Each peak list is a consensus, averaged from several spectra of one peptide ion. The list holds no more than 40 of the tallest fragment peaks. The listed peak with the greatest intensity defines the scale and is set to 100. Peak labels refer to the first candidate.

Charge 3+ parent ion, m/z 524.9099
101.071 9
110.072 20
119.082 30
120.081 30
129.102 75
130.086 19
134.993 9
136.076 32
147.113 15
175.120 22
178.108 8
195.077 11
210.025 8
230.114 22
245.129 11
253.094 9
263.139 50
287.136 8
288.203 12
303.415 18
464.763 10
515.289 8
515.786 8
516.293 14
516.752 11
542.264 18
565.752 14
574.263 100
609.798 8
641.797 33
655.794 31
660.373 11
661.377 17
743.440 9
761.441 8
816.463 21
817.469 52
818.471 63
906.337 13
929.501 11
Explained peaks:
ion	m/z
y2	263.139
b9(2+)	516.752
b10(2+)	574.263
b11(2+)	655.794
y2-H2O	245.129
b10-NH3(2+)	565.752
SAQ internal	287.136
Q immonium	101.071
H immonium	110.072
F immonium	120.081
Y immonium	136.076
Best hit: KISAQM[Oxidation]GYHDYPF
How sure: 90%
PTMs: oxidation on M6; Elemental formula: C72H101N17O21S; Theoretical neutral mass: 1571.7079 Da; Explained intensity: 36%; Cleavages seen: 3 of 12; Stretches of unproven order: K1-H9, P12-F13

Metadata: Sample species: Escherichia coli. Fragmentation | HCD.